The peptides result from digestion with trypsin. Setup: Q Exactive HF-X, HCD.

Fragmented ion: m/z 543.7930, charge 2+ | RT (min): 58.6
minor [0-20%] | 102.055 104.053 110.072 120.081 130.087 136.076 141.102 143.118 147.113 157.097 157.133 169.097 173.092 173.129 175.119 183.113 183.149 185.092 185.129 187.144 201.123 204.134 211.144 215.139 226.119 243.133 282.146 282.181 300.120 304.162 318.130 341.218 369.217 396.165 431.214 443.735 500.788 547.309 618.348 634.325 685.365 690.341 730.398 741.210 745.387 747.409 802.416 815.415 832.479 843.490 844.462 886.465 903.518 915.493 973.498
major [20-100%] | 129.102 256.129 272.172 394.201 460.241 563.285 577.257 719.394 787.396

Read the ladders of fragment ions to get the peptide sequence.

Neutral mass 1085.571 Da (precursor m/z 543.7930, 2+).

Here is the y series, read from the C-terminus and starting from water plus a proton (19.018):
y1 175.119: +156.101 = R
y2 304.162: +129.043 = E
y ion 577.257: +273.095 = a mass that would fit C(+57.02) + L/I, or S + W
y ion 690.341: +113.084 = L/I
y ion 787.396: +97.055 = P
y ion 886.465: +99.069 = V
y ion 973.498: +87.033 = S
MH+ minus the last y ion: 113.08 = L/I

Partial sequence: LSVPL[273.095 Da]ER. L = Leu or Ile.

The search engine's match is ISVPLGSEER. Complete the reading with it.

GSE weighs 273.096, for the gap of 273.095.
The peptide's calculated mass is 1085.572 Da.

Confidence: almost certain
Fragment assignments:
| m/z | ion |
|---|---|
| 175.119 | y1 |
| 304.162 | y2 |
| 577.257 | y5 |
| 690.341 | y6 |
| 787.396 | y7 |
| 394.201 | y7²⁺ |
| 886.465 | y8 |
| 443.735 | y8²⁺ |
| 973.498 | y9 |
| 201.123 | b2 |
| 183.113 | b2-H2O |
| 282.181 | b3-H2O |
| 173.129 | a2 |
| 102.055 | E immonium |